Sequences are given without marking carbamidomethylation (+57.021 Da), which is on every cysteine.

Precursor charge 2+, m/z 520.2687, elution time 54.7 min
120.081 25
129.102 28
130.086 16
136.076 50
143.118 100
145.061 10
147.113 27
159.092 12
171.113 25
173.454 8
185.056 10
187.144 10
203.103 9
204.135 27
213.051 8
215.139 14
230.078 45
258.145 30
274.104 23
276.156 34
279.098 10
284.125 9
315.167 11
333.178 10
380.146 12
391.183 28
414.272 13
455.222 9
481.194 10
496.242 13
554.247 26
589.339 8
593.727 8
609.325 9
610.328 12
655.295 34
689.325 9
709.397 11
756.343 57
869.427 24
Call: GIITTYDEK - 99%
Modified residues: none; Precursor error: -0.5 ppm; Cleavages seen: 7 of 8; Protein match: MORN repeat protein (HMPREF0397_1469, D5RE34); Protein positions: 138-146; Organism: Fusobacterium nucleatum; Neutral mass: 1038.523 Da; Order taken from the database: G1-I2
Fragment ions: 147.113: y1, 276.156: y2, 391.183: y3, 554.247: y4, 655.295: y5, 756.343: y6, 869.427: y7, 171.113: b2, 129.102: y1-H2O, 130.086: y1-NH3, 258.145: y2-H2O, 143.118: a2, 187.144: internal IT-CO, 203.103: internal TT, 215.139: internal IT, 279.098: internal YD, 380.146: internal TYD, 481.194: internal TTYD, 136.076: imm(Y)

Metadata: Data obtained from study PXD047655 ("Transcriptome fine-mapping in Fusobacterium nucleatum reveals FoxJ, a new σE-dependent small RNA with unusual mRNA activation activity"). The analysed material came from Fusobacterium nucleatum subsp. nucleatum ATCC 23726. The sample: strain: ATCC 23726; material: cells; genome: NZ_CP028109.1. Enzyme: trypsin. The fragmentation method was HCD, and the measurements were made on Orbitrap Fusion.